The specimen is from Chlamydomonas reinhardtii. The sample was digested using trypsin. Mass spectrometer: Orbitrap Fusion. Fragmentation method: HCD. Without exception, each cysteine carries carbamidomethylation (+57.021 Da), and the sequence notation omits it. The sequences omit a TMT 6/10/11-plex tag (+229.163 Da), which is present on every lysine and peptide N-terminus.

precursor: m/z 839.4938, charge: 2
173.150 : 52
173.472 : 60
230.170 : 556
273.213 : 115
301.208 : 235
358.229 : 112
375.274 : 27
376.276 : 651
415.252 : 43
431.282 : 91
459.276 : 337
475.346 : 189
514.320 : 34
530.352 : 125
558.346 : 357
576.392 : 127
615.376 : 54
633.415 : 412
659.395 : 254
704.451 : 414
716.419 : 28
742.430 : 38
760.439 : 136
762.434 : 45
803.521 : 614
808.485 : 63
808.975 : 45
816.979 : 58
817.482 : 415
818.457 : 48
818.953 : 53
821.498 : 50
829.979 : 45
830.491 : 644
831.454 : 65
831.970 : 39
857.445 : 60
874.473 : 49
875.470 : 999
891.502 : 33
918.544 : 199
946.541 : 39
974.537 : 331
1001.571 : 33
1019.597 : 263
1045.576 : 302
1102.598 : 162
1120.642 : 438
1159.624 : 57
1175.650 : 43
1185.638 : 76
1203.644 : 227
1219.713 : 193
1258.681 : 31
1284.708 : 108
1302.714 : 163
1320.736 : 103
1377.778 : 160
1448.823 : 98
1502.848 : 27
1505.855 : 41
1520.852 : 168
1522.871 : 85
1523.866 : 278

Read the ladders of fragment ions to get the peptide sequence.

Precursor at m/z 839.4938 and 2+, hence neutral mass 1676.973 Da.

y series from the C-terminal end, starting value H2O + H+ (19.018):
y1 376.276: +357.258 = K(+229.16)
y2 475.346: +99.070 = V
y3 576.392: +101.046 = T
y4 633.415: +57.023 = G
y5 704.451: +71.036 = A
y6 803.521: +99.070 = V
y7 918.544: +115.023 = D
y8 1019.597: +101.053 = T
y9 1120.642: +101.045 = T
y10 1219.713: +99.071 = V
y12 1377.778: +158.065 = a mass that would fit A + S, or G + T
Between the last y ion and the whole peptide (MH+): 300.20 = A with the terminal +229.16

b ions in order from the N-terminus, measured from a proton (1.007):
b1 301.208: +300.201 = A with the terminal +229.16
b2 358.229: +57.021 = G
b3 459.276: +101.047 = T
b4 558.346: +99.070 = V
b5 659.395: +101.049 = T
b6 760.439: +101.044 = T
b7 875.470: +115.031 = D
b8 974.537: +99.067 = V
b9 1045.576: +71.039 = A
b10 1102.598: +57.022 = G
b11 1203.644: +101.046 = T
b12 1302.714: +99.070 = V
Subtracting water and the last b ion from MH+: 357.26 = K(+229.16)

Matched to AGTVTTDVAGTVK, 1676.971 Da calc.

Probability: 0.99
Fragment assignments:
y1	376.28
y2	475.35
y3	576.39
y4	633.42
y5	704.45
y6	803.52
y7	918.54
y8	1019.60
y9	1120.64
y10	1219.71
y12	1377.78
b1	301.21
b2	358.23
b3	459.28
b4	558.35
b5	659.40
b6	760.44
b7	875.47
b8	974.54
b9	1045.58
b10	1102.60
b11	1203.64
b12	1302.71
b6-H2O	742.43
b11-H2O	1185.64
b12-H2O	1284.71
a1	273.21
a3	431.28
a4	530.35
a8	946.54
a11	1175.65
parent-H2O++	830.49
intact tag	230.17